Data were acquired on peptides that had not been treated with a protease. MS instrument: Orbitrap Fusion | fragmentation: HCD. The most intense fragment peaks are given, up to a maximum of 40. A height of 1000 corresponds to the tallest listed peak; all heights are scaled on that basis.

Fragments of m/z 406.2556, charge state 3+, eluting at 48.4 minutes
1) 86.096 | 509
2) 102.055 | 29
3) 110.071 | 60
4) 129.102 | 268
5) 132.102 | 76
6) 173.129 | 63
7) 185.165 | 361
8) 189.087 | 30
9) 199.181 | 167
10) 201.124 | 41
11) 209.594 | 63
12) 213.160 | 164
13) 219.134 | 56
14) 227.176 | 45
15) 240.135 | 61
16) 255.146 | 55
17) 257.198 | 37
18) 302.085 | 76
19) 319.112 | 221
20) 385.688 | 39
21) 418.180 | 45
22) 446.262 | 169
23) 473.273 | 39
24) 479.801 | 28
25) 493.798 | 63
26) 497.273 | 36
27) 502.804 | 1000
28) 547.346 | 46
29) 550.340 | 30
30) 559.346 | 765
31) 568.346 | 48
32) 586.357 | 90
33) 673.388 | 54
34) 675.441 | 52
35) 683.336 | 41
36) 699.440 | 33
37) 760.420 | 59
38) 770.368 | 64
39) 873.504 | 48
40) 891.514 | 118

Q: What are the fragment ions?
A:
132.102  y1
219.134  y2
547.346  y5
675.441  y6
891.514  y8
446.262  y8++
502.804  y9++
559.346  y10++
213.160  b2
201.124  y2-H2O
873.504  y8-H2O
493.798  y9-H2O++
550.340  y10-H2O++
185.165  a2
199.181  int. LL-CO
227.176  int. LL
257.198  int. KK
473.273  int. SEKK
86.096  L/I immonium
102.055  E immonium

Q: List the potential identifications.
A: VLLSEKKISSI, very strong

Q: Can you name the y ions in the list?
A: y1, y2, y5, y6, y8, y9 and y10.